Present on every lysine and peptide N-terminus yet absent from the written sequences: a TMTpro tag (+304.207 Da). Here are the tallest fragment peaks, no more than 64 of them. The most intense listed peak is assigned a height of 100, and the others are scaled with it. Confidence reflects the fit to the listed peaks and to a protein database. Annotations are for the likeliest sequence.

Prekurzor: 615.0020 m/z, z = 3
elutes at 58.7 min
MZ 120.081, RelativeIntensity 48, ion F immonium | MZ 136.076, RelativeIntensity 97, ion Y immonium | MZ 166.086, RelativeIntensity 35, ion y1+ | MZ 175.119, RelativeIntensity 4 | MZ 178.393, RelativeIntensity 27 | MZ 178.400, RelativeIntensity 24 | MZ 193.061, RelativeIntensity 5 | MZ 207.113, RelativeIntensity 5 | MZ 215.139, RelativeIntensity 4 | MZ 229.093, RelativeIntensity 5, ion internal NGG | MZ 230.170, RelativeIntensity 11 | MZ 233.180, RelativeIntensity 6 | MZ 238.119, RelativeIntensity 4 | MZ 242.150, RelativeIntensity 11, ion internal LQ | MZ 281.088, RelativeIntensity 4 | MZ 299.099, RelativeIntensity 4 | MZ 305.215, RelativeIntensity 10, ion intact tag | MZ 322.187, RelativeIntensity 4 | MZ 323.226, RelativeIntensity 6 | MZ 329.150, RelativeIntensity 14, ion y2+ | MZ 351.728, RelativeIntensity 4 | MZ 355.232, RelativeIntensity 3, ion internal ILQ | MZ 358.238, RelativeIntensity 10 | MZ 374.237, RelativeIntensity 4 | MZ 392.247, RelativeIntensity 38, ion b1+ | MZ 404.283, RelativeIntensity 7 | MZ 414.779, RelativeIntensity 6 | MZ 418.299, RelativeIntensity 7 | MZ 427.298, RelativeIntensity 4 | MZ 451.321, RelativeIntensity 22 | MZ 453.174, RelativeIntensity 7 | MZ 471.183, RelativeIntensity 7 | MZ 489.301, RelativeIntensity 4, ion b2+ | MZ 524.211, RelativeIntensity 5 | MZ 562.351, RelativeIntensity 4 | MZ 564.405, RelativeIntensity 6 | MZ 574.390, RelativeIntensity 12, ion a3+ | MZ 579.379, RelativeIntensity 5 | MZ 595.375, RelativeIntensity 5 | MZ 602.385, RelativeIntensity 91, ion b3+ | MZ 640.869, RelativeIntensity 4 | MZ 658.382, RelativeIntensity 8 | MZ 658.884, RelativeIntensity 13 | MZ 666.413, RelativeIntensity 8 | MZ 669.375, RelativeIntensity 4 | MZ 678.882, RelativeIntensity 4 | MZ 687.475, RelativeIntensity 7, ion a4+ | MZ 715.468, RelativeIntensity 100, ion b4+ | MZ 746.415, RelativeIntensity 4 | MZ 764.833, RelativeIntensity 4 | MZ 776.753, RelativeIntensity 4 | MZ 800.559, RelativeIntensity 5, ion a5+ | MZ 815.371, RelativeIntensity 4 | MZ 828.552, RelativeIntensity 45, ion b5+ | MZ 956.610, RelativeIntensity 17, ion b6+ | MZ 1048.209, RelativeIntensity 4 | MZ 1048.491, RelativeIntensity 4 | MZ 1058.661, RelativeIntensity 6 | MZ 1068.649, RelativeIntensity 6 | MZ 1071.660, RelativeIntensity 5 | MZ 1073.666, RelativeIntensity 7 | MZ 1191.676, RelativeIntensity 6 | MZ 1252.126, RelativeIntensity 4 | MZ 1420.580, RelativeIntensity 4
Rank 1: SPIILQTSNGGAAYF (very high)
Chemical formula: C78[13C]7H132N18[15N]2O25 | Monoisotopic mass: 1841.9848 Da | Precursor mass error: -0.3 ppm | Share of listed intensity explained: 63% | Cleavages seen: 8 of 14 | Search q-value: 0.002 | From protein: Fructose-bisphosphate aldolase (FBA1, P14540) | Protein positions: 56-70 | Protein's organism: Saccharomyces cerevisiae | Termini: one end was not made by the enzyme | Residues the ladder does not order: T7-A13

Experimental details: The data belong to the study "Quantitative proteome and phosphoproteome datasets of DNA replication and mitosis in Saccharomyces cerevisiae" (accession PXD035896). This one is from Saccharomyces cerevisiae. Sample conditions: strain: W303; material: cells; genotype: wild type; medium: YEPD (yeast extract, peptone, glucose); method: TMT isobaric labelling. Protease used: trypsin. Note that fragmentation was by HCD.